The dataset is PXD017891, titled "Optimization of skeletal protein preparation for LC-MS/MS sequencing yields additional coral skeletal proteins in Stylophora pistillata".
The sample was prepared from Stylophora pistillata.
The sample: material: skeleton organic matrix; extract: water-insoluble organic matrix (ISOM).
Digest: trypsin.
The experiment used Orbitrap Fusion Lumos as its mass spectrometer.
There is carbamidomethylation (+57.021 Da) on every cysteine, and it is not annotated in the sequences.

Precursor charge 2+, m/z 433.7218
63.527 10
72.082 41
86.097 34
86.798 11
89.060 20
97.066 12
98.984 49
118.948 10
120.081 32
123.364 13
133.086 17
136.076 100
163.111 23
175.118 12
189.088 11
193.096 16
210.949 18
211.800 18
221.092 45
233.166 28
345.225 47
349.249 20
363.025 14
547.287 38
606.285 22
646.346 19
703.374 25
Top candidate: YGVSDGIR
P(correct): 0.99
Also possible: none
Molecular formula: C37H59N11O13
Calculated mass: 865.4294 Da
Matched intensity: 53%
Cleavages seen: 5 of 7
Order not shown by the fragments: S4-D5, G6-I7
Ion assignments:
mz,ion
175.12,y1
345.23,y3
547.29,y5
646.35,y6
703.37,y7
221.09,b2
193.10,a2
72.08,imm. V
86.10,imm. L/I
136.08,imm. Y